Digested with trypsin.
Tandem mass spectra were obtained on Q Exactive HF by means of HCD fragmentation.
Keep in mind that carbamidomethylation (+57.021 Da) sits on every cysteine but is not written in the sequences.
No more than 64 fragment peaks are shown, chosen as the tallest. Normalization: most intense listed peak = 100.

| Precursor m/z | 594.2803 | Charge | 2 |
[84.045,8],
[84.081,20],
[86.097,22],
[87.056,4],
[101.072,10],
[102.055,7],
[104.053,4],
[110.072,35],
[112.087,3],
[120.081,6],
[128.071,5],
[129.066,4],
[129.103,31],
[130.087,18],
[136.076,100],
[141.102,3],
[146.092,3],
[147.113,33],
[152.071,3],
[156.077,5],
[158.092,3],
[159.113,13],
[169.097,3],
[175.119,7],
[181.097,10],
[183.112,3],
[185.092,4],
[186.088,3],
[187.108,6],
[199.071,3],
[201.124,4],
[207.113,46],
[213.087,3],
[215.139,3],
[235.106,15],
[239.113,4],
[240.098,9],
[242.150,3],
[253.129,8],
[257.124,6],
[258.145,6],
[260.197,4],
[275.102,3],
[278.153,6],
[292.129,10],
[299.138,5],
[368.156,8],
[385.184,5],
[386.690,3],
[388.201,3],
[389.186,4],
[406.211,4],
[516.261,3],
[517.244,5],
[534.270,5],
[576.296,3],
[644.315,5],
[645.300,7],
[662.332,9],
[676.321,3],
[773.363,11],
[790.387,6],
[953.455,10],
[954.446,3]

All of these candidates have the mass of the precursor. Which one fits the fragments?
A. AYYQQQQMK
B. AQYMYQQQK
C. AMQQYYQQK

A - AYYQQQQMK. Matching the b and y ions to the spectrum gives 8 for A, 1 for B and 1 for C.

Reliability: near certain
Matched peaks:
ion	m/z
imm. Q-NH3	84.045
imm. K-NH3	84.081
imm. Q	101.072
imm. M	104.053
y1-H2O	129.103
y1-NH3	130.087
imm. Y	136.076
y1	147.113
a2	207.113
b2	235.106
internal-QQ	257.124
y2	278.153
internal-YQ	292.129
internal-QQQ	385.184
y3-H2O	388.201
y3-NH3	389.186
y3	406.211
y4-H2O	516.261
y4-NH3	517.244
y4	534.270
y5-NH3	645.300
y5	662.332
y6-NH3	773.363
y6	790.387
y7	953.455